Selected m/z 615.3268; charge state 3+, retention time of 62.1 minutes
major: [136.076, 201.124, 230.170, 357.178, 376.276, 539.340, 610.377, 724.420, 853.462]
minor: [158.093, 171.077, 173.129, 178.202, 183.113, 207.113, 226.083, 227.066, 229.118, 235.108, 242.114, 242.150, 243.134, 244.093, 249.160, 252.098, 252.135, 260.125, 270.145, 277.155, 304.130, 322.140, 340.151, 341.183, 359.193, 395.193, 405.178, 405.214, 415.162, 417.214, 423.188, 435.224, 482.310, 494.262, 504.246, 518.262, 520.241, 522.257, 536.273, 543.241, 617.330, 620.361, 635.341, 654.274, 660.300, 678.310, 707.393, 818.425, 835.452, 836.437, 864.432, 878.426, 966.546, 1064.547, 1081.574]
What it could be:
#1 VTSAYLQDIENAYK[TMT6plex] (high, 99%)
Elemental formula: C80[13C]4H131N18[15N]O27
Theoretical neutral mass: 1842.9566 Da
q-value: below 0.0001
From protein: NADH dehydrogenase [ubiquinone] 1 alpha subcomplex subunit 10, mitochondrial (Ndufa10, Q99LC3)
Protein positions: 229-242
Protein's organism: Mus musculus
Measured neutral mass: 1842.959 Da
Residues whose order the peaks leave open: V1-T2, S3-A4
Fragment annotation: {"539.34": "y2", "376.28": "y1", "724.42": "y4", "610.38": "y3", "136.08": "Imm-Y", "853.46": "y5", "201.12": "b2", "357.18": "int(LQD)", "230.17": "cleaved tag", "836.44": "y5-NH3", "244.09": "int(QD)", "322.14": "int(SAY)", "173.13": "a2", "707.39": "y4-NH3", "522.26": "b5", "270.15": "b3-H2O", "341.18": "b4-H2O", "520.24": "int(YLQD)", "423.19": "int(TSAY)", "878.43": "b8", "835.45": "y5-H2O", "242.11": "int(TSA-H2O)", "249.16": "int(YL-CO)", "1081.57": "y7", "183.11": "b2-H2O", "504.25": "b5-H2O", "242.15": "int(LQ)", "277.16": "int(YL)", "494.26": "a5", "635.34": "b6", "207.11": "int(AY-CO)", "359.19": "b4", "966.55": "y6", "235.11": "int(AY)", "260.13": "int(TSA)", "617.33": "b6-H2O", "435.22": "int(SAYL)", "1064.55": "y7-NH3", "864.43": "y13-NH3^2", "304.13": "int(SAY-H2O)", "229.12": "int(DI)", "405.21": "int(YLQ)", "243.13": "int(IE)"}

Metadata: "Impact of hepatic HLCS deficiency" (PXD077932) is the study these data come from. Sample origin: Mus musculus. The sample: run type: fraction series; material: liver; genotype: Hlcs floxed; time: 24 h fasted; tmt mix: eGFP-injected control and iCre-injected Hlcs liver knockout; fraction: 17. The protease used was trypsin. Measured on Orbitrap Fusion Lumos (HCD).